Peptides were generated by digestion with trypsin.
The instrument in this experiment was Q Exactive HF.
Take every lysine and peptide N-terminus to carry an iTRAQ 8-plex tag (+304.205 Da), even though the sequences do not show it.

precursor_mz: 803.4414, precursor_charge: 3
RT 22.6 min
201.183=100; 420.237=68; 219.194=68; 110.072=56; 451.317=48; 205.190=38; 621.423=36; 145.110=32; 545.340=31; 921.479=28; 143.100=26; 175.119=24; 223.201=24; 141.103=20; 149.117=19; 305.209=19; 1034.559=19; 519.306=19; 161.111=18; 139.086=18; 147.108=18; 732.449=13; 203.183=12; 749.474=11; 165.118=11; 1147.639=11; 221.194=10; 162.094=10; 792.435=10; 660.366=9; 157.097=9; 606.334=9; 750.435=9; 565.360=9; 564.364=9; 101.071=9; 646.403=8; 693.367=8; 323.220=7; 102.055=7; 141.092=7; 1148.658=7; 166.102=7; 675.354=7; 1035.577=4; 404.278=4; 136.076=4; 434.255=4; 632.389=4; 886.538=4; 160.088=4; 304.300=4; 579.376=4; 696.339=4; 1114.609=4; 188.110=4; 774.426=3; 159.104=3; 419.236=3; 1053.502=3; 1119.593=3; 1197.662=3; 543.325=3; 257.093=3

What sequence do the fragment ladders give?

The precursor has m/z 803.4414 and charge 3+, which gives a neutral mass of 2407.302 Da.

Here is the y series, read from the C-terminus and starting from water plus a proton (19.018):
y1 451.317: +432.299 = K(+304.21)
y3 621.423: +170.106 = maybe A + V, or G + L/I; order not shown
y4 749.474: +128.051 = Q
y5 886.538: +137.064 = H
y7 1114.609: +228.071 = a gap consistent with N + N
Last y ion to MH+: 1293.70 = an open gap

b series read N-terminus first; origin at a proton (1.007):
b1 420.237: +419.230 = D with the terminal +304.21
b2 519.306: +99.069 = V
b3 606.334: +87.028 = S
b4 693.367: +87.033 = S
b5 792.435: +99.068 = V
b6 921.479: +129.044 = E
b7 1034.559: +113.080 = L/I
b8 1147.639: +113.080 = L/I

b 1147.639 plus y 1114.609 differs from the neutral mass plus two protons by 147.07 = M(+15.99)

Partial sequence: DVSSVELLM(ox)<gap 228.071>HQ<gap 170.106>K. I and L are not distinguished.

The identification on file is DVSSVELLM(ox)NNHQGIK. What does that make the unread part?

NN weighs 228.086, for the gap of 228.071.
GI weighs 170.106, for the gap of 170.106.
Its calculated mass is 2407.299 Da, and the precursor gives 2407.302.

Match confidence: 0.99
Assignments:
mz,ion
420.24,b1
110.07,H immonium
451.32,y1
621.42,y3
921.48,b6
305.21,cleaved tag
1034.56,b7
519.31,b2
732.45,y4-NH3
749.47,y4
1147.64,b8
792.44,b5
606.33,b3
101.07,Q immonium
693.37,b4
102.06,E immonium
675.35,b4-H2O
886.54,y5
1114.61,y7
774.43,b5-H2O
1197.66,y8-CH4SO